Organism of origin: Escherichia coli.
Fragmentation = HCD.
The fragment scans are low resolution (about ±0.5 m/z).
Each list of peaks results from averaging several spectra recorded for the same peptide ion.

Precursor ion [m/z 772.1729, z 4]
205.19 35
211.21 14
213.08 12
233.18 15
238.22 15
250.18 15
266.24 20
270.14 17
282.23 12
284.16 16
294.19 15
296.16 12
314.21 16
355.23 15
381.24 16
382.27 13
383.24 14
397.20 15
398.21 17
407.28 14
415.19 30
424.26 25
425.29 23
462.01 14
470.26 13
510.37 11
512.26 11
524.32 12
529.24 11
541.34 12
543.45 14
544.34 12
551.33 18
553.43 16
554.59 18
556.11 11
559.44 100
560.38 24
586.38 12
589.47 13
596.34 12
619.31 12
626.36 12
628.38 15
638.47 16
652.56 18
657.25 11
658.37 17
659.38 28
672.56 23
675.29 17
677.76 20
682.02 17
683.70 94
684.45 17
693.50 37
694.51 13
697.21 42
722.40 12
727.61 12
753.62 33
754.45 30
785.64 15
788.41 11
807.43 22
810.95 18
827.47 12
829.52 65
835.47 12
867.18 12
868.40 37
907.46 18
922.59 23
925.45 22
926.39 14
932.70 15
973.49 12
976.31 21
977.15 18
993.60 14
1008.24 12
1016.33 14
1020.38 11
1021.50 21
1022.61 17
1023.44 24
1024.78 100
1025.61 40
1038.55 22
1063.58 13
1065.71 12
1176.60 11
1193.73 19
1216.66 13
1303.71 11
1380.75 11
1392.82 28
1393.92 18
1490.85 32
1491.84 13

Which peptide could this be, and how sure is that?
TMPSAPAPDGLPSETQIAQSLAHLLPPVL(+6)K
Posterior probability: 0.99

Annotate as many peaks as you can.
y2 (266.24) | y5 (559.44) | y6 (672.56) | y7 (785.64) | y8 (922.59) | y8(2+) (462.01) | y9 (993.60) | y11 (1193.73) | y13 (1392.82) | y13(2+) (697.21) | y14(2+) (753.62) | y17(2+) (932.70) | y18(2+) (976.31) | y19(2+) (1024.78) | y19(3+) (683.70) | b2 (233.18) | b9 (868.40) | b10 (925.45) | b11 (1038.55) | b5-H2O (470.26) | b10-H2O (907.46) | a2 (205.19) | a7 (628.38) | y5 iso1 (560.38) | b10 iso1 (926.39) | y13 iso1 (1393.92)

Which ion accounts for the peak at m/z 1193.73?
m/z 1193.73 represents y11, namely the last 11 residues (SLAHLLPPVLK), charge 1+.